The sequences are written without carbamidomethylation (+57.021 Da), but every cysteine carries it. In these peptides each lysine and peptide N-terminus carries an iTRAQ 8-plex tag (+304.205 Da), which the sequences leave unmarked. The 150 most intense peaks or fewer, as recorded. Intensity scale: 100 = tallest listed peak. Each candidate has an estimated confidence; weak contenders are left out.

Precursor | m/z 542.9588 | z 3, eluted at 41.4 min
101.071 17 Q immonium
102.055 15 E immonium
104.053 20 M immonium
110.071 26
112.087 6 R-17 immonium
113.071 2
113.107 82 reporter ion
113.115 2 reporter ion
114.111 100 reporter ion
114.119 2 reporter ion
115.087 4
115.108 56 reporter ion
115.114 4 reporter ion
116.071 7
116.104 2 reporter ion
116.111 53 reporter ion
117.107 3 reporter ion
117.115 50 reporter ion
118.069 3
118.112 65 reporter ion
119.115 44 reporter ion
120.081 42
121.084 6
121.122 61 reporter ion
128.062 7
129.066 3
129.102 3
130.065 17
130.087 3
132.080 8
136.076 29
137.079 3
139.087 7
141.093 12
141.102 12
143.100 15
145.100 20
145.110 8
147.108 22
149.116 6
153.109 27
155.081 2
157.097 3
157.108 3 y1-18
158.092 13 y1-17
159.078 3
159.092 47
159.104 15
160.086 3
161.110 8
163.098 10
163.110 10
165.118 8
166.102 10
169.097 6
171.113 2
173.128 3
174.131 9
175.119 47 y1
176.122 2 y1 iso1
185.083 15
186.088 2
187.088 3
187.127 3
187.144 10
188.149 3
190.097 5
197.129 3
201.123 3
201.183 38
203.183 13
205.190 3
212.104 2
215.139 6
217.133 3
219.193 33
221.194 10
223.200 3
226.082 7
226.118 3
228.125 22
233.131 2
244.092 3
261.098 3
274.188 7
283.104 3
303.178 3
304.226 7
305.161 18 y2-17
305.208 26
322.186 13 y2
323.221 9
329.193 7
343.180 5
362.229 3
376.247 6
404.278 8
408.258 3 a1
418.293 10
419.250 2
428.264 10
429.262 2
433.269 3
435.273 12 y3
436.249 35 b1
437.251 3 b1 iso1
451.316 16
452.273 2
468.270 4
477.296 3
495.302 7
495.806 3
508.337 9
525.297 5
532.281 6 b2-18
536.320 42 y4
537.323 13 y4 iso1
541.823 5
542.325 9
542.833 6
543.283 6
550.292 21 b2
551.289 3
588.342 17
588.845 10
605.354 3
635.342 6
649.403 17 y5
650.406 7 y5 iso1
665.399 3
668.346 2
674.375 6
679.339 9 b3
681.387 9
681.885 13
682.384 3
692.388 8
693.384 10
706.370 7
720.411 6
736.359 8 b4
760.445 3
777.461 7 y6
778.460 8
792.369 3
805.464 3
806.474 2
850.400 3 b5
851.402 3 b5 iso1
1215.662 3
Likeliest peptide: MNEGNQITIFR
Reliability: 99%
Modified residues: only the fixed ones; Chemical formula: C63[13C]7H115N20[15N]O21S; Bonds covered: 10 of 10; From protein: Eukaryotic translation initiation factor 2A (PCOR1329_LOCUS59805, A0ABN9VQ64); Residues: 327-337

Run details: The specimen is from Prorocentrum donghaiense. Sample details: material: cells; medium: K medium in filtered seawater (30 psu); itraq mix: 19, 22, 25 and 28 °C, two biological replicates each. The digestion used trypsin. Fragment spectra were generated by HCD and measured on Q Exactive.